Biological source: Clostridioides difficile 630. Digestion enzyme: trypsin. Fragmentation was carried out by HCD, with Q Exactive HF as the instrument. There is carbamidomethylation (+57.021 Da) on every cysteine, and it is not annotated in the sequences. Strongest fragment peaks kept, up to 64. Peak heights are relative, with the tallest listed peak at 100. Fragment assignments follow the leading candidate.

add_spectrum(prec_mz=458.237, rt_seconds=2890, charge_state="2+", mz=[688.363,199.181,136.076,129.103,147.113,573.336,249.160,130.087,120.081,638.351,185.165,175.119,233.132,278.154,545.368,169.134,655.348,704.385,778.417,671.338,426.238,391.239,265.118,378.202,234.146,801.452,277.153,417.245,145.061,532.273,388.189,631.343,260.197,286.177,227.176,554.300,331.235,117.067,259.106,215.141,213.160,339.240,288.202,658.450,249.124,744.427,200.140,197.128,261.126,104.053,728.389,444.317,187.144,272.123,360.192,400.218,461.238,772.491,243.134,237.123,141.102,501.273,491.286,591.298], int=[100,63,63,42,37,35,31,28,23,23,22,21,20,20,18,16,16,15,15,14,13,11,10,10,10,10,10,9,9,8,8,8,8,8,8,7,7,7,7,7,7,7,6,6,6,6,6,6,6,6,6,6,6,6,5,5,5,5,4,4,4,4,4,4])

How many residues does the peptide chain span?
Residue count: 7.

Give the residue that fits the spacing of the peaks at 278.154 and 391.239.
A gap of 113.085 fits leucine or isoleucine (L/I), residue mass 113.084.

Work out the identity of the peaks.
147.113 → y1
278.154 → y2
391.239 → y3
554.300 → y4
655.348 → y5
261.126 → b2
129.103 → y1-H2O
130.087 → y1-NH3
197.128 → b2-CH4SO
461.238 → b4-CH4SO
233.132 → a2
426.238 → precursor-CH4SO^2
360.192 → int(LTY-H2O)
378.202 → int(LTY)
491.286 → int(LTYL)
104.053 → immonium M
136.076 → immonium Y

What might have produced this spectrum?
M[Oxidation]LTYLMK
ID confidence: 0.99
Probable co-eluting peptide: SGNITLAIK (2+, m/z 458.78): b2 145.061, b3 259.106, y2 260.197, y3 331.235, y4 444.317, y5 545.368, y6 658.450, y7 772.491